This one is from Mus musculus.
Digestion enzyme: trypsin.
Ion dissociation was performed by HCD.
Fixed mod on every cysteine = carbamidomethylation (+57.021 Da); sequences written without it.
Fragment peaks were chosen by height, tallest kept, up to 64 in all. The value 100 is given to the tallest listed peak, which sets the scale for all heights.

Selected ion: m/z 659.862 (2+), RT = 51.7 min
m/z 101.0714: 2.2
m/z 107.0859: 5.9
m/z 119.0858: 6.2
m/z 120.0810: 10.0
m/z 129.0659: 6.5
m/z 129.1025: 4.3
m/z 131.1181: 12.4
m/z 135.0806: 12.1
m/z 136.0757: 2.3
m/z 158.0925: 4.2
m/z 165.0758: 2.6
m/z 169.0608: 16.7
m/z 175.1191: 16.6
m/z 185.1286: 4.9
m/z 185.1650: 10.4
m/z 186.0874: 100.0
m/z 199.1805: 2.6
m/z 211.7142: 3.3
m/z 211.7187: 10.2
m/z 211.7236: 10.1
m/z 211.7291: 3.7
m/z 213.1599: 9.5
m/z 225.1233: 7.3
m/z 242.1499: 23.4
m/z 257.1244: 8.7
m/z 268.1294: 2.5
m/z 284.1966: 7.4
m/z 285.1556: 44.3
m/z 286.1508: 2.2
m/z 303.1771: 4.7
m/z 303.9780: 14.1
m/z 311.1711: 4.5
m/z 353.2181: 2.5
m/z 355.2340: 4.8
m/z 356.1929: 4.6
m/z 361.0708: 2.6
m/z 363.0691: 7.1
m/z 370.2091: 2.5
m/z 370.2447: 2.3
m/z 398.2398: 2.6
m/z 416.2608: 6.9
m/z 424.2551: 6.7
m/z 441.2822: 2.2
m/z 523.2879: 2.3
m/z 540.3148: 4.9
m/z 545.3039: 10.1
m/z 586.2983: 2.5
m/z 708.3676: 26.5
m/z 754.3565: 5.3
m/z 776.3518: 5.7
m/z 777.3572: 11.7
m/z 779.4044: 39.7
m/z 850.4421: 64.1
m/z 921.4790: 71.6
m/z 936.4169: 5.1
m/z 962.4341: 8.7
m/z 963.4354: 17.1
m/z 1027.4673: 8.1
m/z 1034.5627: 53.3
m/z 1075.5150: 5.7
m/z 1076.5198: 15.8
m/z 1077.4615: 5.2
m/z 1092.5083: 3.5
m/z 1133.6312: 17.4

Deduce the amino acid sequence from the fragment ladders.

The precursor has m/z 659.862 and charge 2+, which gives a neutral mass of 1317.709 Da.

The y-ion series, read from the C-terminus, with a start of 19.018 (water plus a proton):
y1 175.1191: +156.1013 = R
y2 303.1771: +128.0580 = Q
y3 416.2608: +113.0837 = L/I
y4 545.3039: +129.0431 = E
y5 708.3676: +163.0637 = Y
y6 779.4044: +71.0368 = A
y7 850.4421: +71.0377 = A
y8 921.4790: +71.0369 = A
y9 1034.5627: +113.0837 = L/I
y10 1133.6312: +99.0685 = V
Step from the final y ion to the whole peptide (MH+): 185.09 = a gap consistent with A + N, or G + Q

b series, reading in from the N-terminus, initial value a proton (1.007):
b2 186.0874: +185.0801 = a gap consistent with A + N, or G + Q
b3 285.1556: +99.0682 = V
b4 398.2398: +113.0842 = L/I
b6 540.3148: +142.0750 = a gap consistent with A + A

Partial sequence: [gap 185.0801]VLAAAYELQR. L stands for leucine or isoleucine, which have the same mass.

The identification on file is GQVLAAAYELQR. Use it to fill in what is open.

The gap of 185.0801 is GQ, calculated 185.080.
Its calculated mass is 1317.704 Da, and the precursor gives 1317.709.

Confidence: 99%
Ions assigned: immonium Q at 101.0714, immonium Y at 136.0757, a2 at 158.0925, b2-NH3 at 169.0608, y1 at 175.1191, int LA at 185.1286, int VL-CO at 185.1650, b2 at 186.0874, int VL at 213.1599, int LQ at 242.1499, b3-NH3 at 268.1294, int VLA at 284.1966, b3 at 285.1556, y2-NH3 at 286.1508, y2 at 303.1771, int VLAA at 355.2340, a4 at 370.2447, b4 at 398.2398, y3 at 416.2608, b6-NH3 at 523.2879, b6 at 540.3148, y4 at 545.3039, y5 at 708.3676, y6 at 779.4044, y7 at 850.4421, y8 at 921.4790, y9 at 1034.5627, y10 at 1133.6312